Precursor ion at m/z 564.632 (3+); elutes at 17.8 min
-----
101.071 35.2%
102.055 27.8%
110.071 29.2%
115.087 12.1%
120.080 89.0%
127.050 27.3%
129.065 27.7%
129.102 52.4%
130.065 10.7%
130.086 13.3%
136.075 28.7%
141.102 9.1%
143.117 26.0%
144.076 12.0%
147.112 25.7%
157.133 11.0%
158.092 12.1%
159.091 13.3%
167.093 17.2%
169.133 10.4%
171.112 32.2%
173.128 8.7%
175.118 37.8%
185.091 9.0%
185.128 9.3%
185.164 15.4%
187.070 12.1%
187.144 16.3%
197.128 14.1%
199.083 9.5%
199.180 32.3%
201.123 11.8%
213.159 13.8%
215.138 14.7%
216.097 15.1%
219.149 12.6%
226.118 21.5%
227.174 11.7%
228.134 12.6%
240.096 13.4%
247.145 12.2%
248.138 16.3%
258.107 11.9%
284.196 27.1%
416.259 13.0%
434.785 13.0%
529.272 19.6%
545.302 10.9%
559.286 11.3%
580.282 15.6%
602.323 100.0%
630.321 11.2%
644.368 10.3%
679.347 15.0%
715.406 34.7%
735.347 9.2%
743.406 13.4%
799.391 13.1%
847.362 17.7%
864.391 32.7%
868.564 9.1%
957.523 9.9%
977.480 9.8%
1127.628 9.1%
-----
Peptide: (+57.02)-NNAAHGIEIIGEQLR, probability 0.55; alternatively NNAAH(+57.02)GIEIIGEQLR, probability 0.15; alternatively other, probability 0.30
Peaks accounted for (first sequence):
ion	m/z
y1	175.118
y3	416.259
y4	545.302
y5	602.323
y6	715.406
y8	957.523
y10	1127.628
b7	735.347
b8	864.391
b9	977.480
y1-NH3	158.092
b8-NH3	847.362
a1	144.076
int. IIG	284.196
imm. Q	101.071
imm. E	102.055
imm. H	110.071

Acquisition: Proteolysis was carried out with trypsin. Fragmentation: HCD; instrument: Q Exactive HF.